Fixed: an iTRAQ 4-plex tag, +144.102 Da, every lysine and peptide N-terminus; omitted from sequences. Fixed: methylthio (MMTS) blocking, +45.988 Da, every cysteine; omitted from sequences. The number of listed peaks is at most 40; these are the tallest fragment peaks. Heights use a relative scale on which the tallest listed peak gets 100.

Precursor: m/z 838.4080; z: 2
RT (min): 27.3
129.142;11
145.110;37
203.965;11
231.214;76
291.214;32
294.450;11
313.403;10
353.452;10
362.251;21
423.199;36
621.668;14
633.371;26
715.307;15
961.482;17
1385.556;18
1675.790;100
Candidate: YDYENVDAEAAK [high]
PTMs: only the fixed ones; Molecular formula: C68[13C]6H110N16[15N]2O26; Monoisotopic mass: 1674.7981 Da; Error: +2.0 ppm; Backbone bonds with an ion: 5 of 11; Neutral mass: 1674.801 Da
Annotated peaks: 145.110 [intact tag], 291.214 [y1], 362.251 [y2], 423.199 [b2], 633.371 [y5], 715.307 [b4]

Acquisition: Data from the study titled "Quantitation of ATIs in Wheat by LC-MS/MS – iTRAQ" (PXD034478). Species in the dataset: Triticum aestivum and Triticum turgidum subsp. durum. Flour extracted with 50% 1-propanol/Tris/DTT (total extractable protein), acetone precipitation, trypsin digestion, iTRAQ 4-plex labelling, high-pH RP fractionation into 12 fractions, nanoLC on PepMap C18 with Q Exactive HF DDA. Experimental condition: material: wholemeal flour (grain); extract: total extractable protein (50% 1-propanol, Tris-HCl, DTT), tryptic peptides; itraq mix: control cultivar (114, 116) and ATI-silenced line (115, 117). The peptides come from proteins digested with trypsin. The experiment used Q Exactive HF as its mass spectrometer.